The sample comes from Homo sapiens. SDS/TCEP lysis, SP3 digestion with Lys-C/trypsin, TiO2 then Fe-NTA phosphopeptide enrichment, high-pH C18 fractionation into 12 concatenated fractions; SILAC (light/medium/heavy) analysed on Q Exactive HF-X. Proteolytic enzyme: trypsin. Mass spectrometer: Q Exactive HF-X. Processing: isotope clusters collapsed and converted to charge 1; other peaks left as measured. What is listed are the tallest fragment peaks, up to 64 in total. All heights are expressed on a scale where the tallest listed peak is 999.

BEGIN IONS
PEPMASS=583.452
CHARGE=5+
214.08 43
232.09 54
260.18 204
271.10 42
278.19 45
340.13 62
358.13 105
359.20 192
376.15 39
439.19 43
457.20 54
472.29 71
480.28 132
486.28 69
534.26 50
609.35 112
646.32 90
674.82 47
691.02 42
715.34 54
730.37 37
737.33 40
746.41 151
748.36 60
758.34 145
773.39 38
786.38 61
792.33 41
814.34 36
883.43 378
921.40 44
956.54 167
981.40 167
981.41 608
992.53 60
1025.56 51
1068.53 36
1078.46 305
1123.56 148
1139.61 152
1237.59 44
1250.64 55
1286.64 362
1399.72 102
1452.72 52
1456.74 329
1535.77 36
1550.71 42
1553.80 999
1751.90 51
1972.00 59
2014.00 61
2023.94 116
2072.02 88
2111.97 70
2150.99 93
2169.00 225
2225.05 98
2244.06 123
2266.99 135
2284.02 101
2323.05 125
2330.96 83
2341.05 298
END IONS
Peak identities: y3 +PSR 359.20, y4 +I 472.29, y5 +H 609.35, y6 +H 746.41, y8 +PI 956.54, y10 +NS[Phospho] 1237.59, y18^3+ 737.33, y19 +G 2266.99, b3 +SGS 232.09, b5 +GS 376.15, y9-98 1025.56, y10-98 1139.61, y11-17^2+ 674.82, y18-98 2111.97, y19-98 2169.00, y20-98 2284.02, y21-98 2341.05, b3-18 214.08, b4-18 271.10, b5-18 358.13, b6-18 457.20
Candidates, best first:
#1 SGSGSVGN[Deamidated]GSSRY[Phospho]SPSQNS[Phospho]PIHHIPSR, 85%
Modified residues: deamidation on N8, phosphorylation on Y13 and phosphorylation on S19 | Chemical formula: C113H179N39O48P2 | Bonds covered: 10 of 26 | Protein: Bcl-2-associated transcription factor 1 (BCLAF1, Q9NYF8) | Location: 272-298 | Protein's organism: Homo sapiens